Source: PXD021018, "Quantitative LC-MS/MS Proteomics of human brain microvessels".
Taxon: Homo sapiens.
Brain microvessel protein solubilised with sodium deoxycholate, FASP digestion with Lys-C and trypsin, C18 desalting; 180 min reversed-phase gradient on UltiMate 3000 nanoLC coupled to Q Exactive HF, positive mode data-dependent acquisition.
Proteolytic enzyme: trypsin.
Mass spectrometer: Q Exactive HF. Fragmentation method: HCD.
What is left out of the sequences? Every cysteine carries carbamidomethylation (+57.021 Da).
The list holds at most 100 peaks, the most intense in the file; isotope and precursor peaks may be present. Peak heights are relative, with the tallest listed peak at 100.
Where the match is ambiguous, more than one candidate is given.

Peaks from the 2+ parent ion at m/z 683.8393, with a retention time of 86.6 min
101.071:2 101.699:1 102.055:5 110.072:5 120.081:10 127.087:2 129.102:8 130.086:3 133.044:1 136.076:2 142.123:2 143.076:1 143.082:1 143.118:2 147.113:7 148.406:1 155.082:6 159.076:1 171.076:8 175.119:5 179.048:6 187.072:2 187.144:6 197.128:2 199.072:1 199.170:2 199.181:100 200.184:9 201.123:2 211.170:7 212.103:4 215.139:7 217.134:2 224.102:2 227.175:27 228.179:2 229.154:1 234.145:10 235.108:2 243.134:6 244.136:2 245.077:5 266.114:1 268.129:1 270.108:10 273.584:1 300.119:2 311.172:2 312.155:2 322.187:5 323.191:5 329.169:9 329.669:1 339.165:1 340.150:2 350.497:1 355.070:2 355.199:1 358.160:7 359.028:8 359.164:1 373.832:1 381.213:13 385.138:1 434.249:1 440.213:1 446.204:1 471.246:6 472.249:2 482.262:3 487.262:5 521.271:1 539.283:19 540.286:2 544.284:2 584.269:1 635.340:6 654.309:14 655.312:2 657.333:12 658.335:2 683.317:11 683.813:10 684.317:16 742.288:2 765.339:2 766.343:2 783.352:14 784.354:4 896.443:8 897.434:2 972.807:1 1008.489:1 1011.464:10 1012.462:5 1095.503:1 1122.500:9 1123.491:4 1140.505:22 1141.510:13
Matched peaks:
y1 +K: 147.113
y2 +S: 234.145
y3 +F: 381.213
y4 +T: 482.262
y5 +G: 539.283
y6 +D: 654.309
y7 +E: 783.352
y8 +I: 896.443
y9 +D: 1011.464
y10 +E: 1140.505
b2 +LI: 227.175
b4 +ED: 471.246
y1-H2O: 129.102
y1-NH3: 130.086
y5-H2O: 521.271
y7-H2O: 765.339
y8-NH3(2+): 440.213
y10-H2O: 1122.500
a2: 199.181
internal GT: 159.076
internal IE-CO: 215.139
internal FS: 235.108
internal IE: 243.134
internal ED: 245.077
internal IED-H2O: 340.150
internal IED: 358.160
immonium E: 102.055
immonium F: 120.081
a2 isotope: 200.184
b2 isotope: 228.179
internal IE isotope: 244.136
internal IED isotope: 359.164
b4 isotope: 472.249
y5 isotope: 540.286
y6 isotope: 655.312
y7-H2O isotope: 766.343
y7 isotope: 784.354
y9 isotope: 1012.462
y10 isotope: 1141.510
Call: LIEDIEDGTFSK, very high, 99%
PTMs: none
Chemical formula: C60H95N13O23
From protein: Mimecan (OGN, P20774)
Species: Homo sapiens
Observed mass: 1365.664 Da
Residues whose order the peaks leave open: none